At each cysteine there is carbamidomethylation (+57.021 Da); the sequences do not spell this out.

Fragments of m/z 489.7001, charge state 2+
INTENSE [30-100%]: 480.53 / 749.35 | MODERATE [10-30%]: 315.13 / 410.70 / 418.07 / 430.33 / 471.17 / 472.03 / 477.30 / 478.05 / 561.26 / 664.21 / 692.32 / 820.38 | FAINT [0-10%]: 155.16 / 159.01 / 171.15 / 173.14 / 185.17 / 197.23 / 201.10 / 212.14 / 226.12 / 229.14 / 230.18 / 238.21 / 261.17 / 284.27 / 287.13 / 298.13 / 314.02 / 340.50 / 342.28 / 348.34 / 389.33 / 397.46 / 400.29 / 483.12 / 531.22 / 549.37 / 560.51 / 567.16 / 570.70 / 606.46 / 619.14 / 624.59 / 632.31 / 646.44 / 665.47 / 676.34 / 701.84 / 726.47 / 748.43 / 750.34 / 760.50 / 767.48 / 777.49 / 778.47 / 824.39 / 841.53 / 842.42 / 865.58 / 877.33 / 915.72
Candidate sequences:
1. TGAGMMDCK(+8.01)	firm, 99%
Modifications: a heavy SILAC label on K9 | Calculated mass: 977.3860 Da | Precursor error: -0.4 ppm | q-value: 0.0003 | Order not shown by the fragments: none
What each peak is: 155.16 y1, 315.13 y2, 561.26 y4, 692.32 y5, 749.35 y6, 820.38 y7, 410.70 y7++, 877.33 y8, 159.01 b2, 230.18 b3, 287.13 b4, 418.07 b5, 549.37 b6, 664.21 b7, 824.39 b8, 298.13 y2-NH3, 212.14 b3-H2O, 400.29 b5-H2O, 531.22 b6-H2O, 430.33 y3 or y8-H2O++, 480.53 prec-H2O++, 750.34 y6 M+1

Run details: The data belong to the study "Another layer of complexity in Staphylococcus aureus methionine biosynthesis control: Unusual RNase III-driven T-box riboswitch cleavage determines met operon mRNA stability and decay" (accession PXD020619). Species sampled: Staphylococcus aureus subsp. aureus str. Newman. The digest was prepared with trypsin. Fragment tolerance: 0.5 m/z.